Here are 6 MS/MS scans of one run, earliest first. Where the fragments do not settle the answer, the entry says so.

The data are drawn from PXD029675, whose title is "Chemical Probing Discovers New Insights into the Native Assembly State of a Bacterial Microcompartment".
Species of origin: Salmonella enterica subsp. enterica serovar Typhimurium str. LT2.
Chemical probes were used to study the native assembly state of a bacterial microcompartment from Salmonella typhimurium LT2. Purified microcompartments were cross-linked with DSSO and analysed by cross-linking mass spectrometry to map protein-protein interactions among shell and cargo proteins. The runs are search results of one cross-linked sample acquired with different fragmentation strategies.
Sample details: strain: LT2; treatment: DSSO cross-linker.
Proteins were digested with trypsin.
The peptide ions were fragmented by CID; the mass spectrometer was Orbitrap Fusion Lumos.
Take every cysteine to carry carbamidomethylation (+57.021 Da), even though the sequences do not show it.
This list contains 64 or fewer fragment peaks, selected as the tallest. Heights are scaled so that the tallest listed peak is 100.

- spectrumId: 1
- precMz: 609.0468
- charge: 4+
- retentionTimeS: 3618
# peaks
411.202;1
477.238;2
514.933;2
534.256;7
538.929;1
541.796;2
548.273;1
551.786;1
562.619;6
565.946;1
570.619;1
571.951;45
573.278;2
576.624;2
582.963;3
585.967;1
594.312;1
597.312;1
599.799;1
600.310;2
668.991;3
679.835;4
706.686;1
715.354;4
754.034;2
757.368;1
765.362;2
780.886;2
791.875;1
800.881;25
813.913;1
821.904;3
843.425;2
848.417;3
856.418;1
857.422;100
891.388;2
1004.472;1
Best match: EWIEEGFIAM[Oxidation]ESPNDPKPSIK
ID confidence: 65%
Next best: EWIEEGFISMESPNDPKPSIK (prob. 25%)
Another sequence also explains some of the peaks.
Assigned peaks under the best match:
411.202	b(3)-H2O
477.238	y(13)^3+
514.933	y(14)^3+
541.796	y(10)^2+
582.963	y(16)^3+
597.312	y(11)-H2O^2+
668.991	y(18)^3+
679.835	y(12)^2+
706.686	y(19)^3+
715.354	y(13)^2+
891.388	b(7)
1004.472	b(8)

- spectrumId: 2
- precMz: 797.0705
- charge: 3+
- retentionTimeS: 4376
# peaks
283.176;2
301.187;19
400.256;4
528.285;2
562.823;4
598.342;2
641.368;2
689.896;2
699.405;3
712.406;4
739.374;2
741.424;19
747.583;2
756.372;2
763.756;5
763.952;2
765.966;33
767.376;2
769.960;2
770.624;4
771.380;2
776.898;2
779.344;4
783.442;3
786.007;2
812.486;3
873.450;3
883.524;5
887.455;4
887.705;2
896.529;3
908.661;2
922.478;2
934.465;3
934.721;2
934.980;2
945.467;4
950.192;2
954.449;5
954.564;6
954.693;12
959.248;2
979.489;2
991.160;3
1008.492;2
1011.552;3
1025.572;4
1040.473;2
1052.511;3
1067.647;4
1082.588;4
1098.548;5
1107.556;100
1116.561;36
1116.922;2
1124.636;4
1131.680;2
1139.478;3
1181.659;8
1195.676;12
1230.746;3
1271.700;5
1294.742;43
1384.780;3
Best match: no reliable match

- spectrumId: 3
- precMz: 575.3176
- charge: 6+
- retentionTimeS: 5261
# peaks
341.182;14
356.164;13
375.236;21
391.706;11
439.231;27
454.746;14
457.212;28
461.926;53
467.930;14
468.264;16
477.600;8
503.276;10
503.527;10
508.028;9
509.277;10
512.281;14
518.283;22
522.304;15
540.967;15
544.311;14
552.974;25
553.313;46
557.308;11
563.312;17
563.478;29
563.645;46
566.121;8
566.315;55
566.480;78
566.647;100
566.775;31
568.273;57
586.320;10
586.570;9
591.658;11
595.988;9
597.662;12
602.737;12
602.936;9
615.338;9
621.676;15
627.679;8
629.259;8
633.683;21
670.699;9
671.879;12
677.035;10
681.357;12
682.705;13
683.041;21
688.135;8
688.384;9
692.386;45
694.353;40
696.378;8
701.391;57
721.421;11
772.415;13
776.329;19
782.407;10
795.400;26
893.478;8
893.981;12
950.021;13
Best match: GTTVIHQQGLPPLSNLELFPQAPLLTLETYR
ID confidence: 90%
Next best: none
Modifications: none | Calculated monoisotopic mass: 3445.8609 Da | Cleavages seen: 12 of 30 | Stretches of unproven order: G1-L10, S14-N15, L16-E17, P20-A22, P23-L25, T29-R31
Assigned peaks:
341.182	y(5)^2+
391.706	y(6)^2+
439.231	y(3)
509.277	b(10)-H2O^2+
518.283	b(10)^2+
544.311	y(9)-H2O^2+
553.313	y(9)^2+
568.273	y(4)
615.338	b(12)^2+
671.879	b(13)^2+
681.357	y(5)
692.386	y(12)-H2O^2+
701.391	y(12)^2+
772.415	b(15)^2+
782.407	y(6)
893.478	b(17)^2+
893.981	b(17)^2+ isotope
950.021	b(18)^2+

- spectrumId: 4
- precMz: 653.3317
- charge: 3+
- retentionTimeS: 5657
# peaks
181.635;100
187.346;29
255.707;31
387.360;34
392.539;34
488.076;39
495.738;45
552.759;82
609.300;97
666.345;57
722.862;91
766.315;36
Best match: DWLVNLLNQCDELGIR
ID confidence: 90%
Next best: none
Modifications: only the fixed ones | Calculated monoisotopic mass: 1956.9727 Da | Cleavages seen: 4 of 15 | Stretches of unproven order: D1-V4, N5-L6, Q9-R16
Assigned peaks:
495.738	y(8)^2+
552.759	y(9)^2+
609.300	y(10)^2+
722.862	y(12)^2+

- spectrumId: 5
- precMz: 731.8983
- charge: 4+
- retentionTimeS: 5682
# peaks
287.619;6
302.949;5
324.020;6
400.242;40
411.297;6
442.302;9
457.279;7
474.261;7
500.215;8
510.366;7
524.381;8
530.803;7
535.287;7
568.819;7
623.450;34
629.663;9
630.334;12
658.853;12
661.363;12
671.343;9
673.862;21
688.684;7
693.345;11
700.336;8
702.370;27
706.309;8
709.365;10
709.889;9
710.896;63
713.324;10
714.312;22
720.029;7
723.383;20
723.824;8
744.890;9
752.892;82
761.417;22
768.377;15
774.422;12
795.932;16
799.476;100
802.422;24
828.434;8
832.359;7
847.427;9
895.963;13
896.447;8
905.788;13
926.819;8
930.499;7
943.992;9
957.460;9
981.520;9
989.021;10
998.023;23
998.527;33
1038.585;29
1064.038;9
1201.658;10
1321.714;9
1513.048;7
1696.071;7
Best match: LLIALVNADDPWVTSEQLM[Oxidation]PM[Oxidation]LPVVK
ID confidence: 90%
Next best: none
Modifications: oxidation on M19 and oxidation on M21 | Calculated monoisotopic mass: 2923.5439 Da | Cleavages seen: 10 of 25 | Stretches of unproven order: L1-A4, N7-D10, P11-W12, E16-M19, P20-L22, P23-K26
Assigned peaks:
400.242	y(7)^2+
411.297	b(4)
442.302	y(4)
524.381	b(5)
623.450	b(6)
658.853	y(11)^2+
700.336	internal PWVTSE
702.370	y(12)^2+
752.892	y(13)^2+
799.476	y(7)
802.422	y(14)^2+
943.992	y(16)^2+
1038.585	b(10)
1321.714	b(12)

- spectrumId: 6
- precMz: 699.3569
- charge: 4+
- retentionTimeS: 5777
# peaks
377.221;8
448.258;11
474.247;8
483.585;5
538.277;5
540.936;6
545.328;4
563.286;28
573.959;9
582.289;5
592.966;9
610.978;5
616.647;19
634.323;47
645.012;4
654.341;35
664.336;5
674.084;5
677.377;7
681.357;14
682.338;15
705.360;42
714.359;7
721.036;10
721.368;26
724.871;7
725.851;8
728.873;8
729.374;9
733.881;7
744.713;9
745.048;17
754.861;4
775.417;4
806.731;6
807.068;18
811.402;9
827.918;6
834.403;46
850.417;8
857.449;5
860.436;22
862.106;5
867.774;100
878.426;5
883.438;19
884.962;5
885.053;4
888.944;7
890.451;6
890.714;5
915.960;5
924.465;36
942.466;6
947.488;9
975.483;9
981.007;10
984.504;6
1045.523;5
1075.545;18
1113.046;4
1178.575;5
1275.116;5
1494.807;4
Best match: none found